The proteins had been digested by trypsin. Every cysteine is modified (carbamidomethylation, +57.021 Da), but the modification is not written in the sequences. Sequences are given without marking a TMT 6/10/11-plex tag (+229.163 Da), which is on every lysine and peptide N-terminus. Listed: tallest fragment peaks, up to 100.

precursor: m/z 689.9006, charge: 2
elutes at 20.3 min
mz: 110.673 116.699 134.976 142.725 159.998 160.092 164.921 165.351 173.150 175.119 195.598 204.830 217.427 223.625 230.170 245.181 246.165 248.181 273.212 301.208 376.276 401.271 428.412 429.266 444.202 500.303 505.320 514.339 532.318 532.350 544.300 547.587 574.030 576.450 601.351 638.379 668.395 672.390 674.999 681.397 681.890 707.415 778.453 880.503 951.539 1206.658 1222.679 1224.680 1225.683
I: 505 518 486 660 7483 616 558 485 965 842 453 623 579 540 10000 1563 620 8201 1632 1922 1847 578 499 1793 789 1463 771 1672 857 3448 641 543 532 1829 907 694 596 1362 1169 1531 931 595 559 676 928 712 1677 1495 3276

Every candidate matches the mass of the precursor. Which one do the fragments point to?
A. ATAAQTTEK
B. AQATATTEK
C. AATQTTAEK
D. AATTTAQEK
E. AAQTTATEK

It's B: AQATATTEK. The b and y ion matches total 5 for A, 9 for B, 5 for C, 3 for D and 6 for E.

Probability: 0.99
Fragment annotation:
230.170,cleaved tag
273.212,a1
301.208,b1
376.276,y1
401.271,a2
429.266,b2
500.303,b3
505.320,y2
601.351,b4
672.390,b5
707.415,y4
778.453,y5